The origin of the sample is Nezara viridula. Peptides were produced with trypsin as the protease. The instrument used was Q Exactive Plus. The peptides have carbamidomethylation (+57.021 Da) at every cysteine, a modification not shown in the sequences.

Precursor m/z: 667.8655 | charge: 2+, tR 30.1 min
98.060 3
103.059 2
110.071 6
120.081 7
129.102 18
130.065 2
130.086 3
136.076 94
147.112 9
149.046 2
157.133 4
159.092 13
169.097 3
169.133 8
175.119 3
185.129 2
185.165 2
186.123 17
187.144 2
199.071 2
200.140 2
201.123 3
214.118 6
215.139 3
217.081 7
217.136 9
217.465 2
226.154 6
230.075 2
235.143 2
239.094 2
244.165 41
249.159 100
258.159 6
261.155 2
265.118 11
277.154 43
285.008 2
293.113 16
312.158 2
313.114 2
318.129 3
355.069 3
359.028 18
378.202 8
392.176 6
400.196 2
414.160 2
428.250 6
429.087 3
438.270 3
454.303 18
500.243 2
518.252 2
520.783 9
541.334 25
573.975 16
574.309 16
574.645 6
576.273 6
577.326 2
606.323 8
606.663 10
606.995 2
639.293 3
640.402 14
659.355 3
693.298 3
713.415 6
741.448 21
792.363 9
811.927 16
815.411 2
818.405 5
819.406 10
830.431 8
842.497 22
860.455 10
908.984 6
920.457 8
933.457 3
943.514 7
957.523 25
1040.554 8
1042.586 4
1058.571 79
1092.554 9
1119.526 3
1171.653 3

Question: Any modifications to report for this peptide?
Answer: No modification to report.

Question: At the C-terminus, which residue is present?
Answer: K, lysine.

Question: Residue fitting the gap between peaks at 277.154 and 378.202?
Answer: It works out to 101.048, which fits threonine (T) (residue mass 101.048).

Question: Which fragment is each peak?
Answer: 249.159 a2 | 136.076 immonium Y | 1058.571 y10 | 277.154 b2 | 244.165 y2 | 541.334 y5 | 957.523 y9 | 842.497 y8 | 741.448 y7 | 129.102 y1-H2O | 454.303 y4 | 640.402 y6 | 520.783 y10-H2O++ | 147.112 y1 | 378.202 b3 | 1040.554 y10-H2O | 217.081 int TD | 226.154 y2-H2O | 130.086 y1-NH3 | 318.129 int TDT | 1171.653 y11 | 215.139 int LT | 659.355 p-NH3++ | 201.123 int TV | 577.326 y11-H2O++ | 199.071 int TD-H2O | 187.144 int LT-CO

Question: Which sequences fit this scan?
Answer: YLTDTTVSPLPK
Probability: 0.99